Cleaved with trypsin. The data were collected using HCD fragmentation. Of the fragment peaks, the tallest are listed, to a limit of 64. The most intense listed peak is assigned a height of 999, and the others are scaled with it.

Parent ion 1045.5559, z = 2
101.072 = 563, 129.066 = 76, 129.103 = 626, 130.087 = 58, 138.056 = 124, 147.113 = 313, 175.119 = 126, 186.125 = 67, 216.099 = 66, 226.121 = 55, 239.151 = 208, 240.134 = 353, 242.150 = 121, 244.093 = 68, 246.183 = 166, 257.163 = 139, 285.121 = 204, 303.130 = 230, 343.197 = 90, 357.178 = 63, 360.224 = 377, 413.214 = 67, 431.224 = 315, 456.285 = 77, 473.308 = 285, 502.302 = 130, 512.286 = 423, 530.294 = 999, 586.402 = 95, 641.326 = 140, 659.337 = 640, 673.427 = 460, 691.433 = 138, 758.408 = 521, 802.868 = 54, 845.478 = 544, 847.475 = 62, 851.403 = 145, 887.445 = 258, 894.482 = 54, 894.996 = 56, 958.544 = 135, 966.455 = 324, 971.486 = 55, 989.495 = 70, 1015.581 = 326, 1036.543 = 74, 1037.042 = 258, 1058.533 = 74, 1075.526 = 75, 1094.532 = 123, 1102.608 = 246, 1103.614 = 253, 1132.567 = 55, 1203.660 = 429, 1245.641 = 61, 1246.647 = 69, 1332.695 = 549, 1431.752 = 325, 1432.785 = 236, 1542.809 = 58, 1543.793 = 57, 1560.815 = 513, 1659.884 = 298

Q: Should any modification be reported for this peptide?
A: No, nothing to report.

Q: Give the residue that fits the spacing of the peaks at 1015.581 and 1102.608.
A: For a gap of 87.027, the match is serine (S), with residue mass 87.032.

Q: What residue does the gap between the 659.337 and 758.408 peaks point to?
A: A residue mass of 99.068, that of valine (V), matches the observed gap of 99.071.

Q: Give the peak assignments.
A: 147.113 is y1, 246.183 is y2, 360.224 is y3, 473.308 is y4, 586.402 is y5, 673.427 is y6, 845.478 is y8, 958.544 is y9, 1015.581 is y10, 1102.608 is y11, 1203.660 is y12, 1332.695 is y13, 1431.752 is y14, 1560.815 is y15, 1659.884 is y16, 894.482 is y17(2+), 303.130 is b3, 431.224 is b4, 530.294 is b5, 659.337 is b6, 758.408 is b7, 887.445 is b8, 1075.526 is b10, 1132.567 is b11, 1245.641 is b12, 129.103 is y1-18, 130.087 is y1-17, 343.197 is y3-17, 456.285 is y4-17, 1542.809 is y15-18, 1543.793 is y15-17, 285.121 is b3-18, 413.214 is b4-18, 512.286 is b5-18, 641.326 is b6-18, 971.486 is b9-17, 502.302 is a5, 1036.543 is precursor-18(2+), 1037.042 is precursor-17(2+), 216.099 is SQ internal, 257.163 is QK internal, 101.072 is immonium Q, 1103.614 is y11 isotope, 1246.647 is b12 isotope

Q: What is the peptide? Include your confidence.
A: SSQKVEVETSGIGDSLLNVK (secure)

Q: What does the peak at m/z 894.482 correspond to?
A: The peak at m/z 894.482 belongs to y17(2+), i.e. the last 17 residues (KVEVETSGIGDSLLNVK), charge 2+.

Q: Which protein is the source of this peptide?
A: Zinc finger CCCH domain-containing protein 11A (ZC3H11A, O75152), residues 616 to 635.

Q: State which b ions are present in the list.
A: b3, b4, b5, b6, b7, b8, b10, b11 and b12.

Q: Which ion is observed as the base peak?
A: You are looking at b5 at m/z 530.294, which corresponds to the first 5 residues (SSQKV), charge 1+.